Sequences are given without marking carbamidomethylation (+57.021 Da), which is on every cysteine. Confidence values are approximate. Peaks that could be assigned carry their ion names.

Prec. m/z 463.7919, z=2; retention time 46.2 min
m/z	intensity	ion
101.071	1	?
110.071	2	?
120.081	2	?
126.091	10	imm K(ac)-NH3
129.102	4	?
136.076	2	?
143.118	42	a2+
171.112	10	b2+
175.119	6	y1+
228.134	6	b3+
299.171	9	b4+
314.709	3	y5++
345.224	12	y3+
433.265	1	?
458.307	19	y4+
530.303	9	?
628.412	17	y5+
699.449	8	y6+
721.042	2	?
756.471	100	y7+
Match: AVGAK(ac)LGLR
Chance of being right: 0.99
Molecular formula: C41H75N13O11
Precursor mass error: -1.8 ppm
Backbone bonds with an ion: 6 of 8
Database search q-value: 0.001
Protein match: NADH dehydrogenase [ubiquinone] 1 alpha subcomplex subunit 2 (Ndufa2, Q9CQ75)
Species: Mus musculus

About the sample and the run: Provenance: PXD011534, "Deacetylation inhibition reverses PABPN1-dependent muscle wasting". The specimen is from Mus musculus. Sample conditions: genotype: PABPN1 knockdown (shRNA); extract: acetyl-lysine peptide enrichment. Digestion of the proteins employed trypsin. Spectra were acquired on Q Exactive.